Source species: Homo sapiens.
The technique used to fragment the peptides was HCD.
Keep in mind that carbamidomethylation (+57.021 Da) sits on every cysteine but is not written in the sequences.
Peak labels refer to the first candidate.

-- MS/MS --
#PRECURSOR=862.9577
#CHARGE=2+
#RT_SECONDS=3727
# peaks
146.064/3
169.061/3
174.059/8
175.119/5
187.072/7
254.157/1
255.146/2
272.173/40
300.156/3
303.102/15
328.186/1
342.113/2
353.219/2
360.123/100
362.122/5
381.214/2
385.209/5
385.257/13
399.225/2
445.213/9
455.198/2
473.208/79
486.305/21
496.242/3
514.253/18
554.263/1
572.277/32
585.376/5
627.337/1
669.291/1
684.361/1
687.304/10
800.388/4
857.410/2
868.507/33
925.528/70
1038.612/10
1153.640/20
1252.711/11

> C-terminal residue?
It is arginine (R).

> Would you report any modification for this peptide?
Modified: yes (acetylation on the N-terminus).

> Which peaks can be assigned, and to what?
175.119 is y1 +R, 272.173 is y2 +P, 385.257 is y3 +L, 486.305 is y4 +T, 585.376 is y5 +V, 868.507 is y7 +PW, 925.528 is y8 +G, 1038.612 is y9 +I, 1153.640 is y10 +D, 1252.711 is y11 +V, 174.059 is b1 +[Acetyl]-M, 303.102 is b2 +E, 360.123 is b3 +G, 473.208 is b4 +L, 572.277 is b5 +V, 687.304 is b6 +D, 800.388 is b7 +I, 857.410 is b8 +G, 255.146 is y2-NH3, 342.113 is b3-H2O, 455.198 is b4-H2O, 554.263 is b5-H2O, 669.291 is b6-H2O, 146.064 is a1, 445.213 is a4, 169.061 is int(EG-H2O), 187.072 is int(EG), 300.156 is int(EGL), 328.186 is int(LVD), 385.209 is int(GLVD), 399.225 is int(EGLV)

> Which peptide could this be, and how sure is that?
#1 [Acetyl]-MEGLVDIGPWVTLPR	almost certain